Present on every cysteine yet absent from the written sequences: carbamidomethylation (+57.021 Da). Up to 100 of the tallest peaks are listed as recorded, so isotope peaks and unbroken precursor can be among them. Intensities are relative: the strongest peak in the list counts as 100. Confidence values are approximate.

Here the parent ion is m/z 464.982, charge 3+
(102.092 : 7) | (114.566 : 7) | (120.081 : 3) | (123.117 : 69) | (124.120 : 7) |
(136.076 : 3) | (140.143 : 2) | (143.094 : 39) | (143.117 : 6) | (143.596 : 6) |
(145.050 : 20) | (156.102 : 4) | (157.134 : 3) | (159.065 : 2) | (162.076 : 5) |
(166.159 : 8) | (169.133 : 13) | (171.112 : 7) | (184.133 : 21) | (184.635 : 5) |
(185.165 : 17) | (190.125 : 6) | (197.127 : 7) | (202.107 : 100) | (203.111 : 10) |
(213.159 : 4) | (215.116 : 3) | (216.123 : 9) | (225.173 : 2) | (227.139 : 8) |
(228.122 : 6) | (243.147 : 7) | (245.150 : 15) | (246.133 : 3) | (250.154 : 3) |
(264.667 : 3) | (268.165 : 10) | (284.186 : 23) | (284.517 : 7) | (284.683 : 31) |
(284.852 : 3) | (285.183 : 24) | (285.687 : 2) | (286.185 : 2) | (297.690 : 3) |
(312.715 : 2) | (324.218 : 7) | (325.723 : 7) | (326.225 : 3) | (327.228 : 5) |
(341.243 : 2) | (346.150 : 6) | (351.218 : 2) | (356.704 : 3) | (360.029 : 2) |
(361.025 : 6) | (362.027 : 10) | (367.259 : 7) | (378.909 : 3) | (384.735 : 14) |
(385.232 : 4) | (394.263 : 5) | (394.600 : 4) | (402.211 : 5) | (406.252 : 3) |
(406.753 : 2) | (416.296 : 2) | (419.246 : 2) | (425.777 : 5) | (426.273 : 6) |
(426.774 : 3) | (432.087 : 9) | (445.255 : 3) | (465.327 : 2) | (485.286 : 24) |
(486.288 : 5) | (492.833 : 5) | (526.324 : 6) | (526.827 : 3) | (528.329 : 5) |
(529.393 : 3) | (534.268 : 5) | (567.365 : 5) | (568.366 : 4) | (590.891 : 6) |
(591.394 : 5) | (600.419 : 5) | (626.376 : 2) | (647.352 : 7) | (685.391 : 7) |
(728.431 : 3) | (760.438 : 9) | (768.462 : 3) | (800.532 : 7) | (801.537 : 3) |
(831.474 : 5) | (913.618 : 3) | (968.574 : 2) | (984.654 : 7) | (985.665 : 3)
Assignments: [(185.165, "a2"), (800.532, "y7"), (984.654, "y9"), (590.891, "y11++"), (394.263, "y11+++"), (600.419, "y5"), (492.833, "y9++"), (591.394, "y11++ iso1"), (213.159, "b2"), (394.600, "y11+++ iso1"), (801.537, "y7 iso1"), (985.665, "y9 iso1"), (913.618, "y8"), (416.296, "y3")]
Ranked matches: {"IVPVAISLALLRK": "fairly high"}
PTMs: none
Elemental formula: C66H121N17O15
Monoisotopic mass: 1391.9228 Da
Intensity explained: 9%
Bonds covered: 6 of 12
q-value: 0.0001
Protein's organism: Ectocarpus siliculosus
Measured neutral mass: 1391.924 Da
Order taken from the database: I1-V2, P3-V4, S7-L8, A9-L10, L11-K13
Another precursor seems to contribute: VALLDLMR, charge 2, m/z 465.78; its peaks: b2 171.112, y4 534.268, y5 647.352, y6 760.438, y7 831.474

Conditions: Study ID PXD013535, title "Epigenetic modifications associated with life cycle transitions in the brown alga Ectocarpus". Sampled organism(s): Ectocarpus siliculosus. Conditions of this sample: strain: Ec32; material: histones from isolated nuclei; extract: acid-extracted histones, SDS-PAGE gel band, protease digest. Cleaved with trypsin. The fragmentation method was HCD, and the measurements were made on Q Exactive HF-X.